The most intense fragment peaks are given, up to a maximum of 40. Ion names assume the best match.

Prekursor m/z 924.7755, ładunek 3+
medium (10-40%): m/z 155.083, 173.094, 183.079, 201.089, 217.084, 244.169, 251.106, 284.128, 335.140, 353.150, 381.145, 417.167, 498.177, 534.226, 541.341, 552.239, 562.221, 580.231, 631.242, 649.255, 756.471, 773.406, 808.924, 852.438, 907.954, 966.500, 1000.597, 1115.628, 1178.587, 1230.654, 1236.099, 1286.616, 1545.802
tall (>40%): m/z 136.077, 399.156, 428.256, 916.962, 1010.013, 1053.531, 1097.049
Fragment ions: y2 (244.169), y4 (428.256), y5 (541.341), y7 (756.471), y9 (1000.597), y10 (1115.628), y11 (1230.654), y14 (1545.802), y14^2 (773.406), y15^2 (808.924), y16^2 (852.438), y17^2 (916.962), y18^2 (966.500), y19^2 (1010.013), y20^2 (1053.531), y21^2 (1097.049), y22^2 (1178.587), y23^2 (1236.099), y24^2 (1286.616), b2 (201.089), b4 (417.167), b5 (580.231), y17-18^2 (907.954), b2-18 (183.079), b3-18 (284.128), b4-18 (399.156), b5-18 (562.221), b6-18 (649.255), a2 (173.094), a5 (552.239), int TD (217.084), int YS (251.106), imm Y (136.077)
Best hit: EATDYSSSVESASDIDDMLSKLPSPK
Match confidence: almost certain
Other contenders: none
Elemental formula: C116H186N28O48S; Theoretical neutral mass: 2771.2695 Da; Precursor error: +12.7 ppm; Share of listed intensity explained: 89%; Species: Leuconostoc gelidum; Neutral mass: 2771.305 Da; Stretches of unproven order: E1-A2, S13-I15, M18-L19, S20-K21, P23-S24, P25-K26

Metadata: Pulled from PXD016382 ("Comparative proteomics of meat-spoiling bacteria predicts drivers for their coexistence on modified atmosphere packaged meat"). The sample: material: bacterial cells; medium: meat simulation medium; time: exponential growth phase. The sample was digested using trypsin. Fragmentation by HCD; spectra measured on Q Exactive HF-X.